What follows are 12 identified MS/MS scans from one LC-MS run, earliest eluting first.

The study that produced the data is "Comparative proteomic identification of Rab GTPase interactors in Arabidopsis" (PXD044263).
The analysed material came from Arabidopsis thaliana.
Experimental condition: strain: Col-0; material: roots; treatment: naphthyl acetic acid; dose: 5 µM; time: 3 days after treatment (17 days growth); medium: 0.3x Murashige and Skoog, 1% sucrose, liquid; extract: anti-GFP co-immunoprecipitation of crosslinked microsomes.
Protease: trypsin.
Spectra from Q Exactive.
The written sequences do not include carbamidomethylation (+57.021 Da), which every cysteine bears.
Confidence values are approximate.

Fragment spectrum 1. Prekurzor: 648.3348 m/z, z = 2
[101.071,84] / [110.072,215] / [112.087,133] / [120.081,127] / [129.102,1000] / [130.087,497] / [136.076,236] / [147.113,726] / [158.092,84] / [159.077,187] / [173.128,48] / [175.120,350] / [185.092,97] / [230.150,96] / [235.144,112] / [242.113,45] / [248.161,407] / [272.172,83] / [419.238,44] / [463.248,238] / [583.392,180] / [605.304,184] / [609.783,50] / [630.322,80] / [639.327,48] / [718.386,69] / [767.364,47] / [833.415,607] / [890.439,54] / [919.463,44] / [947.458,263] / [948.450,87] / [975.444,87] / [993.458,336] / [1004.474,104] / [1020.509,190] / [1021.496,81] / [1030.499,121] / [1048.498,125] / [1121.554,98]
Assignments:
m/z 112.087: immonium R-NH3
m/z 129.102: y1-H2O
m/z 130.087: y1-NH3
m/z 136.076: immonium Y
m/z 147.113: y1
m/z 159.077: internal GT
m/z 230.150: y2-H2O
m/z 235.144: a2
m/z 248.161: y2
m/z 419.238: b3
m/z 463.248: y5
m/z 605.304: b5
m/z 639.327: precursor-H2O²⁺
m/z 718.386: b6
m/z 833.415: b7
m/z 890.439: b8
m/z 919.463: a9
m/z 947.458: b9
m/z 1020.509: a10
m/z 1030.499: b10-H2O
m/z 1048.498: b10
Proposed peptide: VYRGEIDGGTTK (confidence 0.99)
Calculated monoisotopic mass: 1294.6517 Da; Stretches of unproven order: V1-R3, G4-E5

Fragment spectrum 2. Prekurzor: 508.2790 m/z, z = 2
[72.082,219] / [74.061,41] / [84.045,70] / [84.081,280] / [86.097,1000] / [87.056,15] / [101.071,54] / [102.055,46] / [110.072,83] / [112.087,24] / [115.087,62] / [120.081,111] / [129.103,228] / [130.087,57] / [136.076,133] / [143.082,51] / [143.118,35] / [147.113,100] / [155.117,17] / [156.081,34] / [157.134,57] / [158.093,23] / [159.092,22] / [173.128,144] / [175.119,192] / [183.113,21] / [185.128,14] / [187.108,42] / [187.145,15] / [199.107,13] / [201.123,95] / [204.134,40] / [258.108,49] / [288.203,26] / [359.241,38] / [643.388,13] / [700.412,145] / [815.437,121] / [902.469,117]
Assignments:
m/z 86.097: immonium L/I
m/z 87.056: immonium N
m/z 112.087: immonium R-NH3
m/z 157.134: internal IA-CO
m/z 158.093: y1-NH3
m/z 173.128: a2
m/z 175.119: y1
m/z 183.113: b2-H2O
m/z 185.128: internal IA
m/z 201.123: b2
m/z 288.203: y2
m/z 359.241: y3
m/z 643.388: y6
m/z 700.412: y7
m/z 815.437: y8
m/z 902.469: y9
Proposed peptide: LSDGGNIALR (confidence 0.99)
Calculated monoisotopic mass: 1014.5458 Da; Stretches of unproven order: G5-I7

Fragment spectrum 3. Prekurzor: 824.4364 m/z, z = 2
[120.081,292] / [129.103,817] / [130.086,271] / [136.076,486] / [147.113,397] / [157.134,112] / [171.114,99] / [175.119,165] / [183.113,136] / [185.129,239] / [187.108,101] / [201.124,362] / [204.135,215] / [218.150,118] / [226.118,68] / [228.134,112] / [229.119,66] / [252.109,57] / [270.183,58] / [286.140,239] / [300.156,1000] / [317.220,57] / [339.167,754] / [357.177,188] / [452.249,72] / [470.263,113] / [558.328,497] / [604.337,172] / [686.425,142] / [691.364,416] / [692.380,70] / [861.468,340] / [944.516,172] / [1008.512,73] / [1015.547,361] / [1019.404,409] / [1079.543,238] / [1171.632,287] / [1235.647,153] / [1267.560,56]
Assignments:
m/z 129.103: y1-H2O
m/z 130.086: y1-NH3
m/z 147.113: y1
m/z 157.134: a2
m/z 171.114: internal IG
m/z 185.129: b2
m/z 201.124: y2-NH3
m/z 218.150: y2
m/z 228.134: internal GVA
m/z 229.119: internal DI
m/z 270.183: internal IGV
m/z 286.140: internal DIG
m/z 300.156: b3
m/z 317.220: y3
m/z 357.177: internal ADIG
m/z 452.249: b5-H2O
m/z 470.263: b5
m/z 604.337: y6
m/z 691.364: y7
m/z 861.468: y9
m/z 1008.512: y10
m/z 1015.547: y11-CH4SO
m/z 1079.543: y11
m/z 1171.632: y13-CH4SO
m/z 1235.647: y13
Proposed peptide: LADIGVAM(+15.99)GISGTEVAK (confidence 0.99)
Calculated monoisotopic mass: 1646.8549 Da; Stretches of unproven order: L1-A2, G9-I10, G12-E14

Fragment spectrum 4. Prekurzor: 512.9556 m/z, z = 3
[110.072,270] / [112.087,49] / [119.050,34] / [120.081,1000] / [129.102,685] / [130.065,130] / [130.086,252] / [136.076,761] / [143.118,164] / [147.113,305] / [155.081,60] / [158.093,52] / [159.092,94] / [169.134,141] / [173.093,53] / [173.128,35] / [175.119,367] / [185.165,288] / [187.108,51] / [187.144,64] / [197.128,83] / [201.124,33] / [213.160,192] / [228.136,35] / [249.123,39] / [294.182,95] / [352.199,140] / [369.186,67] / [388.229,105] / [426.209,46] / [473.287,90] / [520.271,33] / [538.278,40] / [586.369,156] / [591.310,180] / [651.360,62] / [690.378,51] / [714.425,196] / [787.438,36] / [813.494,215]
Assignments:
m/z 110.072: immonium H
m/z 129.102: y1-H2O
m/z 130.086: y1-NH3
m/z 147.113: y1
m/z 159.092: immonium W
m/z 187.144: a2
m/z 197.128: b2-H2O
m/z 228.136: internal VAG
m/z 352.199: b3
m/z 520.271: y5
m/z 538.278: b4
m/z 591.310: y6
m/z 651.360: b5
m/z 690.378: y7
m/z 787.438: y8
Proposed peptide: TLHWLVPVAGNTTK (confidence 0.99)
Calculated monoisotopic mass: 1535.8460 Da; Stretches of unproven order: T1-H3, G10-T13

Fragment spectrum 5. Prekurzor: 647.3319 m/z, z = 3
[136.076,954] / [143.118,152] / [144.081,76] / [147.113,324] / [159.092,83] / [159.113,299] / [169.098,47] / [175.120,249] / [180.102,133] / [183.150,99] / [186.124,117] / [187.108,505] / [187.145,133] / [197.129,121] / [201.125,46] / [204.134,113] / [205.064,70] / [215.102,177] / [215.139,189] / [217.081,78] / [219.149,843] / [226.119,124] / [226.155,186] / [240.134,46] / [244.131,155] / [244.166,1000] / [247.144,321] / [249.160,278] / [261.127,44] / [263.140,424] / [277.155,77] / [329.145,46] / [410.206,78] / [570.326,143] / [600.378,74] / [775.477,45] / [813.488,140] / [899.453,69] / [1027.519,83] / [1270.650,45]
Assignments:
m/z 136.076: immonium Y
m/z 147.113: y1
m/z 187.108: internal DV-CO
m/z 205.064: internal M(+15.99)G
m/z 215.102: internal DV
m/z 219.149: a2
m/z 226.155: y2-H2O
m/z 244.131: internal DK
m/z 244.166: y2
m/z 247.144: b2
m/z 249.160: internal YL-CO
m/z 261.127: internal LM(+15.99)
m/z 263.140: internal VY
m/z 277.155: internal YL
m/z 329.145: internal DVN
m/z 410.206: b3
m/z 600.378: y5
m/z 813.488: y7
m/z 1270.650: y12
Proposed peptide: FVYLM(+15.99)GADDVNVDKIPK (confidence 0.90)
Calculated monoisotopic mass: 1938.9761 Da; Stretches of unproven order: F1-V2, L4-M5, G6-V10, N11-V12, D13-I15

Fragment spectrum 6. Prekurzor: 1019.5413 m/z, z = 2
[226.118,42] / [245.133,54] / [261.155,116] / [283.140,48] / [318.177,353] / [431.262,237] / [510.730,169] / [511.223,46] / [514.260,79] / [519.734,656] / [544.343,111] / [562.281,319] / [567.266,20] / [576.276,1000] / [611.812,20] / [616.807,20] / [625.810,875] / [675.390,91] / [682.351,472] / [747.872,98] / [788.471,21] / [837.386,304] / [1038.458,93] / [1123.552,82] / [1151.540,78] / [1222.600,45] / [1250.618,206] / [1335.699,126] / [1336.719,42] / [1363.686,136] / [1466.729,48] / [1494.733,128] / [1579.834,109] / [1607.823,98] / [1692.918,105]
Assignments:
m/z 245.133: internal IM
m/z 261.155: y2
m/z 318.177: y3
m/z 431.262: y4
m/z 510.730: b9-H2O²⁺
m/z 511.223: b9-NH3²⁺
m/z 514.260: b4
m/z 519.734: b9²⁺
m/z 544.343: y5
m/z 567.266: b10-H2O²⁺
m/z 576.276: b10²⁺
m/z 616.807: b11-H2O²⁺
m/z 625.810: b11²⁺
m/z 675.390: y6
m/z 682.351: b12²⁺
m/z 747.872: b13²⁺
m/z 788.471: y7
m/z 837.386: b7
m/z 1038.458: b9
m/z 1123.552: a10
m/z 1151.540: b10
m/z 1250.618: b11
m/z 1335.699: a12
m/z 1363.686: b12
m/z 1494.733: b13
m/z 1579.834: a14
m/z 1607.823: b14
Proposed peptide: ELRDHADSNIVIMLIGNK (confidence 0.98)
Calculated monoisotopic mass: 2037.0677 Da; Stretches of unproven order: E1-D4, H5-D7, S8-N9, N17-K18

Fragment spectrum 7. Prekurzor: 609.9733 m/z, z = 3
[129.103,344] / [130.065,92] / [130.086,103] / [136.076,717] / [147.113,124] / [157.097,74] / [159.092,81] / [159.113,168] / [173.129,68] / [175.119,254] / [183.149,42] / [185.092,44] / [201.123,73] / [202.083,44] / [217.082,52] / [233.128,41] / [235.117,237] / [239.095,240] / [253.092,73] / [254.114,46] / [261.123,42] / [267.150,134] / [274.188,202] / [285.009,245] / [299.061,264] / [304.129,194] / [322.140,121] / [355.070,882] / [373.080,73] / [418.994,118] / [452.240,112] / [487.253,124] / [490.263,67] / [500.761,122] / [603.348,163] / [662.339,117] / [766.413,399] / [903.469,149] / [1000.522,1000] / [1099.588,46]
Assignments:
m/z 136.076: immonium Y
m/z 157.097: internal PS-CO
m/z 173.129: internal IS-CO
m/z 175.119: y1
m/z 185.092: internal PS
m/z 201.123: internal IS
m/z 217.082: internal SE
m/z 233.128: a2
m/z 235.117: internal PH
m/z 261.123: b2
m/z 274.188: y2
m/z 304.129: internal SSF-H2O
m/z 322.140: internal SSF
m/z 452.240: y7²⁺
m/z 490.263: y4
m/z 500.761: y8²⁺
m/z 603.348: y5
m/z 766.413: y6
m/z 903.469: y7
m/z 1000.522: y8
m/z 1099.588: y9
Proposed peptide: YPSSFFVPHYISEVR (confidence 0.99)
Calculated monoisotopic mass: 1826.8992 Da; Stretches of unproven order: Y1-P2, S3-F6, S12-E13

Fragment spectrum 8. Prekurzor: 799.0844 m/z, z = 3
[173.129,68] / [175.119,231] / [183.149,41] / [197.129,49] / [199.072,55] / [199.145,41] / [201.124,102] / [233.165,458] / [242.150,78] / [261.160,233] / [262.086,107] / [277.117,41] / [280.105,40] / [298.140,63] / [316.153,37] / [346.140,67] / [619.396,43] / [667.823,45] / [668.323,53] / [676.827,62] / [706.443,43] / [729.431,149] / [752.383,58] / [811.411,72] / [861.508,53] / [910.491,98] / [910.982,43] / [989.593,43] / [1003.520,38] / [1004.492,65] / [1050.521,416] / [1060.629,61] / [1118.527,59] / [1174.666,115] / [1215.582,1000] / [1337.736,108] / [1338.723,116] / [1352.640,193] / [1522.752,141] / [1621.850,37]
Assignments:
m/z 175.119: y1
m/z 199.145: internal VV
m/z 233.165: a2
m/z 242.150: internal IQ
m/z 261.160: b2
m/z 277.117: internal FE
m/z 298.140: internal ESV-H2O
m/z 316.153: internal ESV
m/z 667.823: y11-H2O²⁺
m/z 668.323: y11-H2O²⁺ isotope
m/z 676.827: y11²⁺
m/z 729.431: y6
m/z 811.411: y14²⁺
m/z 910.491: y16²⁺
m/z 1003.520: y18²⁺
m/z 1004.492: y8
m/z 1118.527: y9
m/z 1215.582: y10
m/z 1352.640: y11
m/z 1522.752: y13
Proposed peptide: LFESVVVVGLHPNCDIQALER (confidence 0.99)
Calculated monoisotopic mass: 2394.2366 Da; Stretches of unproven order: L1-F2, S4-V5, G9-L10, C14-D15, I16-E20

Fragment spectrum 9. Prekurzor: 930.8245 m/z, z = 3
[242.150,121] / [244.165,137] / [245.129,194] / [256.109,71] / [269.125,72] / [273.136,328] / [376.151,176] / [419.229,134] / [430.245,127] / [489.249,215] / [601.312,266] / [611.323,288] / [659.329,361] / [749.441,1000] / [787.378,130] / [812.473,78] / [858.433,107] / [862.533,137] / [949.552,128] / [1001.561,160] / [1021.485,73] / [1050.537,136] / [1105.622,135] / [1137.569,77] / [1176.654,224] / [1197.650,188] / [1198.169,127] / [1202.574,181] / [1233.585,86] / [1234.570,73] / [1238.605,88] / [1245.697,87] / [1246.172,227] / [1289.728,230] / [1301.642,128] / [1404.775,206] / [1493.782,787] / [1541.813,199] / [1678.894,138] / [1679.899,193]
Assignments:
m/z 273.136: a2
m/z 749.441: y6
m/z 862.533: y7
m/z 1001.561: y17²⁺
m/z 1105.622: y9
m/z 1176.654: y10
m/z 1245.697: y21²⁺
m/z 1289.728: y11
m/z 1404.775: y12
m/z 1541.813: y13
m/z 1678.894: y14
m/z 1679.899: y14 isotope
Proposed peptide: NWPPFFPLIHHDIANEIPVHLQR (confidence 0.90)
Calculated monoisotopic mass: 2789.4554 Da; Stretches of unproven order: N1-W2, P3-F6, P7-I9, N15-E16, P18-R23

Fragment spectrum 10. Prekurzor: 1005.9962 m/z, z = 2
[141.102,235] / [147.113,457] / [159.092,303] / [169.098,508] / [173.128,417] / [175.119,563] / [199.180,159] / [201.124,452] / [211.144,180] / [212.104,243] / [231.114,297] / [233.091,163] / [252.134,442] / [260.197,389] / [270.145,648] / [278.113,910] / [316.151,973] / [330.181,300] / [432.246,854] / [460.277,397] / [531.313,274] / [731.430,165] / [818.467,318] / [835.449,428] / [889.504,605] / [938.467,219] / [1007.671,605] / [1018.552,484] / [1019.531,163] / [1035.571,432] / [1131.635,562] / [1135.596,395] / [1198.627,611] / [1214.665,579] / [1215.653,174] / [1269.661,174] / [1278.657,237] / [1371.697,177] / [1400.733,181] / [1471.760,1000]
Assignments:
m/z 147.113: y1
m/z 159.092: immonium W
m/z 252.134: internal PAT-H2O
m/z 260.197: y2
m/z 270.145: internal PAT
m/z 278.113: b2
m/z 460.277: y4
m/z 531.313: y5
m/z 731.430: y7
m/z 818.467: y8
m/z 889.504: y9
m/z 1018.552: y10
m/z 1131.635: y11
m/z 1214.665: y12-CH4SO
m/z 1278.657: y12
Proposed peptide: YNPATWM(+15.99)LEASSLAAELK (confidence 0.99)
Calculated monoisotopic mass: 2009.9768 Da; Stretches of unproven order: Y1-N2, P3-W6, S12-L13, A15-E16

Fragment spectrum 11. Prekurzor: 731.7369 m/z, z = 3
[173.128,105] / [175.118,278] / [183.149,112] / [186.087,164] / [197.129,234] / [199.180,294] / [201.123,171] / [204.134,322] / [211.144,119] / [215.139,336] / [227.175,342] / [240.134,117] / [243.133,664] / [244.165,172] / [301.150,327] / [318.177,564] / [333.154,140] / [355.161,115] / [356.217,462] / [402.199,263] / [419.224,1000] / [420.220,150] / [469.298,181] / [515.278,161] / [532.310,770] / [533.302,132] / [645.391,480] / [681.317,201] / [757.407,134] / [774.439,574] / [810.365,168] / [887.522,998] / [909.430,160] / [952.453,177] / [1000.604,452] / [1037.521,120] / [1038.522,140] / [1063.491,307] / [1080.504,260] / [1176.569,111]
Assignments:
m/z 186.087: internal GQ
m/z 197.129: internal LT-H2O
m/z 199.180: internal LI-CO
m/z 204.134: y2
m/z 215.139: internal LT
m/z 227.175: internal LI
m/z 240.134: b2-NH3
m/z 243.133: internal LE
m/z 301.150: y3-NH3
m/z 318.177: y3
m/z 333.154: internal FGQ
m/z 355.161: b3-NH3
m/z 356.217: internal ILE
m/z 402.199: y4-NH3
m/z 419.224: y4
m/z 515.278: y5-NH3
m/z 532.310: y5
m/z 645.391: y6
m/z 757.407: y7-NH3
m/z 774.439: y7
m/z 887.522: y8
m/z 952.453: b8
m/z 1000.604: y9
m/z 1063.491: b9-NH3
m/z 1080.504: b9
m/z 1176.569: b10-NH3
Proposed peptide: QKDVYNFGQLILEILTNGK (confidence 0.99)
Calculated monoisotopic mass: 2192.1841 Da; Stretches of unproven order: Q1-G8, G18-K19

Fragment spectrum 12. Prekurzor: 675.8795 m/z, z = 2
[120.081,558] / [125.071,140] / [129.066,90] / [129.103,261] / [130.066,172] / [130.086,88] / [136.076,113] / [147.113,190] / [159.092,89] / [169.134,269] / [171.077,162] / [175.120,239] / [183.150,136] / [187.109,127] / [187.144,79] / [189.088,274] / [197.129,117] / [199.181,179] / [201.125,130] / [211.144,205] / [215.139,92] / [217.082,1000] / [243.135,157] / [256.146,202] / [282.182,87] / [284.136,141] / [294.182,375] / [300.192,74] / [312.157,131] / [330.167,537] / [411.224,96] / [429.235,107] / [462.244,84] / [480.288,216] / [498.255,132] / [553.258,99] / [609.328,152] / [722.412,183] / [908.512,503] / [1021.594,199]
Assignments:
m/z 120.081: immonium F
m/z 129.103: y1-H2O
m/z 130.086: y1-NH3
m/z 147.113: y1
m/z 187.109: internal SV
m/z 189.088: a2
m/z 201.125: internal IS
m/z 215.139: internal LE-CO
m/z 217.082: b2
m/z 243.135: internal LE
m/z 282.182: internal ISV-H2O
m/z 294.182: y2
m/z 300.192: internal ISV
m/z 312.157: b3-H2O
m/z 330.167: b3
m/z 429.235: internal DIIS
m/z 609.328: y5
m/z 722.412: y6
m/z 908.512: y8
m/z 1021.594: y9
Proposed peptide: TDIISVLESVFK (confidence 0.99)
Calculated monoisotopic mass: 1349.7442 Da; Stretches of unproven order: T1-D2, S5-V6, E8-V10